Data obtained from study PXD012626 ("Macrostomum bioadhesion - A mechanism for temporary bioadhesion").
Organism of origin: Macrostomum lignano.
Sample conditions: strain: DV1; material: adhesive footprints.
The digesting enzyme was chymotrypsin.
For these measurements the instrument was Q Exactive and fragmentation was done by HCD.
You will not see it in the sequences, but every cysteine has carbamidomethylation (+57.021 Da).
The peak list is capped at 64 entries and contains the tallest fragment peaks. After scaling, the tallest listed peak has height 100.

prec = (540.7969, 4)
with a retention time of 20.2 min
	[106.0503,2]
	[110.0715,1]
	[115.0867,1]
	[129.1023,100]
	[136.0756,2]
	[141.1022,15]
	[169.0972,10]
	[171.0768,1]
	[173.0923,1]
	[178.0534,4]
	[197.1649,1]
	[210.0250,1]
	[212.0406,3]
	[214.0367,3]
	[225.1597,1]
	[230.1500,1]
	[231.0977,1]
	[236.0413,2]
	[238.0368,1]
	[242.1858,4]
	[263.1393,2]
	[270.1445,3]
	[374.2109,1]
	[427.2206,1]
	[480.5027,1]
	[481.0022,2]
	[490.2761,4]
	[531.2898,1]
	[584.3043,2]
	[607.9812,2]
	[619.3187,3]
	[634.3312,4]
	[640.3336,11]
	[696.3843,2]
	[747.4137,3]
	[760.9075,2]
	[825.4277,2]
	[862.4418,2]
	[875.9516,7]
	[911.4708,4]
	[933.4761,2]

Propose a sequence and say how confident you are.
* IKPATEETTKKADKEARPF	0.99

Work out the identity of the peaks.
b2-NH3 at 225.16, b2 at 242.19, y2 at 263.14, int PAT at 270.14, y6++ at 374.21, b8-NH3++ at 427.22, y17++++ at 480.50, y4 at 490.28, y9++ at 531.29, y15+++ at 584.30, y16+++ at 607.98, y5 at 619.32, y17+++ at 640.33, y12++ at 696.38, y6 at 747.41, y13++ at 760.91, y14++ at 825.43, y7 at 862.44, y15++ at 875.95, y16++ at 911.47, y8 at 933.48